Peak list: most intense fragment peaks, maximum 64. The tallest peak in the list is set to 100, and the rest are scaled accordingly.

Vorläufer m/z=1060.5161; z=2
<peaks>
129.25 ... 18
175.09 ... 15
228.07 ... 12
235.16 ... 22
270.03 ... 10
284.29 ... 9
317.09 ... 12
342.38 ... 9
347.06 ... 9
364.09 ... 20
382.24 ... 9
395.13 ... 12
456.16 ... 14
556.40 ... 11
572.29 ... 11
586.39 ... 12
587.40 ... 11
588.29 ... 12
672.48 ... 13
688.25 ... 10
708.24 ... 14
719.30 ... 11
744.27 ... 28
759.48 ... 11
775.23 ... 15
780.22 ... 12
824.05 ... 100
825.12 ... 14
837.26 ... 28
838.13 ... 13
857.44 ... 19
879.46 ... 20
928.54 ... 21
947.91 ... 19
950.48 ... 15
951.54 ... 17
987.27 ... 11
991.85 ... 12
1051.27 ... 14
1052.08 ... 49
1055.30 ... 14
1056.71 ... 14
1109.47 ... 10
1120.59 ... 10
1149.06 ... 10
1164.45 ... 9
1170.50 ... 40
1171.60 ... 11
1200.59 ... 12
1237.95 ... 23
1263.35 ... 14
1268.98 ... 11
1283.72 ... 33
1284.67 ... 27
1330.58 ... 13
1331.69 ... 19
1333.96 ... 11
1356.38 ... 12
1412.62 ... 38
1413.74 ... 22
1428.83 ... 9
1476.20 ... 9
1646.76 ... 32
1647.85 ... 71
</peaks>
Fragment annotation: 175.09 y1 +R; 395.13 y3 +GY; 744.27 y6 +FAM; 857.44 y7 +I; 928.54 y8 +A; 1170.50 y10 +NQ; 1283.72 y11 +L; 1412.62 y12 +E; 1646.76 y14 +PH; 824.05 y14++; 708.24 b7; 837.26 b8 +E; 950.48 b9 +L; 228.07 b3-H2O; 456.16 b5-H2O; 317.09 a4; 838.13 b8 iso1; 1171.60 y10 iso1; 1284.67 y11 iso1; 1413.74 y12 iso1
Assignment: SGTVEPHELNQAIFAMGYR
P(correct): 0.99
Modifications: none
Formula: C93H142N26O29S
Calculated mass: 2119.0157 Da
Matched intensity: 43%
Cleavages seen: 9 of 18
Observed mass: 2119.018 Da
Stretches of unproven order: S1-E5, P6-H7, N10-Q11, F14-M16, G17-Y18

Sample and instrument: Taxonomy: Xenopus laevis. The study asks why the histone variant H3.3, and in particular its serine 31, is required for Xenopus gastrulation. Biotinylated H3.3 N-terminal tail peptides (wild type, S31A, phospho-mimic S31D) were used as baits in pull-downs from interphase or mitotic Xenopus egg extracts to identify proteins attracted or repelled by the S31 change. The sample: material: egg extract; extract: biotinylated H3.3 N-terminal tail peptide pull-down, streptavidin beads. The enzyme used for digestion was trypsin. Instrument used: Orbitrap Fusion. Fragmentation used: HCD. Fragment m/z values are accurate only to about 0.5.